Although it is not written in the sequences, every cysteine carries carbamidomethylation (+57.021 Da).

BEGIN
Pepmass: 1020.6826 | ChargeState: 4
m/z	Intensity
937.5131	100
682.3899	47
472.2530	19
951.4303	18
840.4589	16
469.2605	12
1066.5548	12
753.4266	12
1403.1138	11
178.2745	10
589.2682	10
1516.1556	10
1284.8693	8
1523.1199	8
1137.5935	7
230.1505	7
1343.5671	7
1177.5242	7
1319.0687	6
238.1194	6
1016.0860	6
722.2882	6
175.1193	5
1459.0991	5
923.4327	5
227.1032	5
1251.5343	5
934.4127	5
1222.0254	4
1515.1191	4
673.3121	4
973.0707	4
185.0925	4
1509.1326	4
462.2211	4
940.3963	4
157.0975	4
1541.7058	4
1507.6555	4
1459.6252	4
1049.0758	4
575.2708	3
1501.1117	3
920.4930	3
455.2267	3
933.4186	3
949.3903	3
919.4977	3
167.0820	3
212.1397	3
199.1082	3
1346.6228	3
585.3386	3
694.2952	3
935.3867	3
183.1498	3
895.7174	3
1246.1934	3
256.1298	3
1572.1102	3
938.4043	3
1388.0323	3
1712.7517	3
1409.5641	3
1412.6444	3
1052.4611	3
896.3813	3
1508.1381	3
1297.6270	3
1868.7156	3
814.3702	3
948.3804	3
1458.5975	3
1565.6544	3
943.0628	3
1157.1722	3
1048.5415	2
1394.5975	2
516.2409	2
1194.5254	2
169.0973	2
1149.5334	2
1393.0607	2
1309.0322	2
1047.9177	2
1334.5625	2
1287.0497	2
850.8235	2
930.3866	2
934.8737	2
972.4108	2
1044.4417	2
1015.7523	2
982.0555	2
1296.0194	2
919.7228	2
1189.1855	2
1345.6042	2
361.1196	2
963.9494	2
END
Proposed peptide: TKGDNPNSHPEPAPSCEREPS(+79.97)GDENCAEPSAPLPAER 0.70; else TKGDNPNSHPEPAPS(+79.97)CEREPSGDENCAEPSAPLPAER 0.25
The peaks do not settle the modification site.
Labelled peaks for the first candidate:
mz,ion
157.0975,int(PS-CO)
167.0820,int(PS-H2O)
169.0973,int(PA)
175.1193,y1
185.0925,int(PS)
199.1082,int(PE-CO)
212.1397,b2-H2O
227.1032,int(PE)
230.1505,b2
238.1194,int(APS-H2O)
256.1298,int(APS)
361.1196,int(CAE)
455.2267,y4-NH3
469.2605,y9^2
472.2530,y4
516.2409,b5
585.3386,y5
589.2682,b11^2
673.3121,b13^2
682.3899,y6
753.4266,y7
814.3702,b8
840.4589,y8
919.4977,y9-H2O
920.4930,y9-NH3
923.4327,a9
933.4186,b9-H2O
937.5131,y9
951.4303,b9
1048.5415,y10-H2O
1052.4611,b19^2
1066.5548,y10
1137.5935,y11
1149.5334,a11
1177.5242,b11
1297.6270,y12
1319.0687,y24-H3PO4^2
1345.6042,b13
1346.6228,b13 iso1
1403.1138,y26-H3PO4^2
1458.5975,b27-H3PO4^2
1459.0991,b27-H3PO4^2 iso1
1516.1556,y28-H3PO4^2
1523.1199,b28-H3PO4^2
1572.1102,b28^2
1712.7517,y16

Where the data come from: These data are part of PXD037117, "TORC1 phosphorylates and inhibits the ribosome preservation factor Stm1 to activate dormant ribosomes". The study covers Saccharomyces cerevisiae and Homo sapiens. Experimental condition: extract: phosphopeptides (Fe(III)-IMAC enrichment). Note that the instrument was Orbitrap Fusion Lumos.